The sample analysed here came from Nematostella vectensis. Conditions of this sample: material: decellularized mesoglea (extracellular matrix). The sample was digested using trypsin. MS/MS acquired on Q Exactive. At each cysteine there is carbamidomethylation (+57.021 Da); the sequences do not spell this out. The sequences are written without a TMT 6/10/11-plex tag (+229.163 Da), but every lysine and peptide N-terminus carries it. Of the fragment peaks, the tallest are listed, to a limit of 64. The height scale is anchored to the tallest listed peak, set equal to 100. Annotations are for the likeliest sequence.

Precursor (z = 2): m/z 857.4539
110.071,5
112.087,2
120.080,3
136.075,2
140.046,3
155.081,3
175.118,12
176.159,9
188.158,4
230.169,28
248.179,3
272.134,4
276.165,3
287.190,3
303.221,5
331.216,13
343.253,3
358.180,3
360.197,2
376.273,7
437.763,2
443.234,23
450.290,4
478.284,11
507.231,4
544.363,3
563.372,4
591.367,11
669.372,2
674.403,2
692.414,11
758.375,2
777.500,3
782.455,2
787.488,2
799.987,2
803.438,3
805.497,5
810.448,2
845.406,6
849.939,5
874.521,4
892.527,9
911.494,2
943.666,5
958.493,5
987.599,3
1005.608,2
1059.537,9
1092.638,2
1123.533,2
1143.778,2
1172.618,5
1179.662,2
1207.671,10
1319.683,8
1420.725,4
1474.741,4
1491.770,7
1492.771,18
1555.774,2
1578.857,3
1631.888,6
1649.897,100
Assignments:
175.118 → y1 +R
360.197 → y3 +AN
507.231 → y4 +M[Oxidation]
1123.533 → y10
331.216 → b1 +T
478.284 → b2 +F
591.367 → b3 +L
692.414 → b4 +T
805.497 → b5 +L
892.527 → b6 +S
1005.608 → b7 +L
1092.638 → b8 +S
1207.671 → b9 +D
272.134 → y2-NH3
443.234 → y4-CH4SO
758.375 → y7-CH4SO
845.406 → y8-CH4SO
958.493 → y9-CH4SO
1059.537 → y10-CH4SO
1172.618 → y11-CH4SO
1319.683 → y12-CH4SO
674.403 → b4-H2O
787.488 → b5-H2O
874.521 → b6-H2O
987.599 → b7-H2O
303.221 → a1
450.290 → a2
563.372 → a3
777.500 → a5
112.087 → immonium R-NH3
120.080 → immonium F
230.169 → tag ion
ID: TFLTLSLSDM[Oxidation]ANR [0.99]
Formula: C71[13C]4H125N18[15N]O24S
Explained intensity: 49%
Backbone bonds with an ion: 11 of 12
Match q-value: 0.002
From protein: COP9 signalosome complex subunit 3 (NEMVEDRAFT_v1g208153, A7S7W5)
Position in protein: 1-13
Species: Nematostella vectensis